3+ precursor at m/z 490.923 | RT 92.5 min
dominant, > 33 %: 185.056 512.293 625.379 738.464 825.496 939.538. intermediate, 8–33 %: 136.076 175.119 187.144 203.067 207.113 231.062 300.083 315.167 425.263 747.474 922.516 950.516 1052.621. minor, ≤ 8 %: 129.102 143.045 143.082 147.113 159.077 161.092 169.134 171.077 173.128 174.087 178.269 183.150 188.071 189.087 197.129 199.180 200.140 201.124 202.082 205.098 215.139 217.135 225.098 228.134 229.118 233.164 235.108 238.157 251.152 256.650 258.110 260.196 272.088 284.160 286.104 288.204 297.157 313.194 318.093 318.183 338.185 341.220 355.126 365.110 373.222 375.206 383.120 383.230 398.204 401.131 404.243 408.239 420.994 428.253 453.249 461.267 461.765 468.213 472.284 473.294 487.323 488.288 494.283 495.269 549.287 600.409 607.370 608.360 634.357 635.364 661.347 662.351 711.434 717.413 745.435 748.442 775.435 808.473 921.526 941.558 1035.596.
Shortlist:
#1 DDSTINSLLSHLR (0.99)
Monoisotopic mass: 1469.7474 Da; Neutral mass: 1469.747 Da
Annotated peaks: 939.54 is y8 | 625.38 is y5 | 512.29 is y4 | 825.50 is y7 | 738.46 is y6 | 231.06 is b2 | 203.07 is a2 | 1052.62 is y9 | 922.52 is y8-NH3 | 187.14 is int. TI-CO | 425.26 is y3 | 175.12 is y1 | 315.17 is int. INS | 300.08 is b3-H2O | 228.13 is int. IN | 288.20 is y2 | 202.08 is int. NS | 401.13 is b4-H2O | 495.27 is y4-NH3 | 215.14 is int. TI | 189.09 is int. ST | 297.16 is int. INS-H2O | 161.09 is int. ST-CO | 461.77 is y8-NH3^2 | 921.53 is y8-H2O | 256.65 is y4^2 | 197.13 is int. TI-H2O | 313.19 is y5^2 | 408.24 is y3-NH3 | 171.08 is int. ST-H2O | 173.13 is int. SL-CO | 201.12 is int. SL | 808.47 is y7-NH3 | 461.27 is y8-H2O^2 | 338.19 is int. LSH | 607.37 is y5-H2O | 174.09 is int. NS-CO | 318.09 is b3 | 225.10 is int. SH | 200.14 is int. IN-CO | 251.15 is int. HL | 1035.60 is y9-NH3 | 428.25 is int. INSL | 494.28 is y4-H2O | 404.24 is y7-H2O^2

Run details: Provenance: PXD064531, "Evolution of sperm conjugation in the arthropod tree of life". Peptides were produced with trypsin as the protease. Analysis was carried out on Orbitrap Fusion Lumos.